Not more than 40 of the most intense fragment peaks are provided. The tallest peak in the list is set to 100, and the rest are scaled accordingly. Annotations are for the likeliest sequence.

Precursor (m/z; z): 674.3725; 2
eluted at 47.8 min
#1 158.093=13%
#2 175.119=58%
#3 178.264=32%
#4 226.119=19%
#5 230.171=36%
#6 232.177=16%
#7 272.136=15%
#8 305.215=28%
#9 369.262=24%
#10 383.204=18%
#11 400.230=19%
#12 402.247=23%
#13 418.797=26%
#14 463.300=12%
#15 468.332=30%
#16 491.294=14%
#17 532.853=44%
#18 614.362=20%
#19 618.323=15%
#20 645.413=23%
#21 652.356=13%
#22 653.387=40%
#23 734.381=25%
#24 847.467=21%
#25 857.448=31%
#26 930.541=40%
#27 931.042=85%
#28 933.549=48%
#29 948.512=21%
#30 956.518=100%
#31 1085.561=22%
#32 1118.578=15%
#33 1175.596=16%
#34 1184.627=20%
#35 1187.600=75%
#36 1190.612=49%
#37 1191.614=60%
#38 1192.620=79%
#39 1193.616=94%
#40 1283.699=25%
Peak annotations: 175.12 -> y(1), 400.23 -> y(4), 614.36 -> y(6), 857.45 -> y(9), 491.29 -> b(1), 734.38 -> b(4), 847.47 -> b(5), 948.51 -> b(6), 158.09 -> y(1)-NH3, 383.20 -> y(4)-NH3, 463.30 -> a(1), 305.22 -> tag ion
What it could be:
1. (+304.21)-WGGELTPAGR | confident, 99%
Modified residues: a TMTpro tag on the N-terminus
Calculated monoisotopic mass: 1346.7267 Da
Precursor mass error: +2.7 ppm
Taxon: Mus musculus
Precursor neutral mass: 1346.730 Da
Residues whose order the peaks leave open: G2-E4, P7-G9

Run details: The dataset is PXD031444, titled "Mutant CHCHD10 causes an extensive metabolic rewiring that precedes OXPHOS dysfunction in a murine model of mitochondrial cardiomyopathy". The sample is from Mus musculus. The sample: material: heart. Peptides were produced with trypsin as the protease. Instrument and fragmentation method: Orbitrap Fusion Lumos, HCD.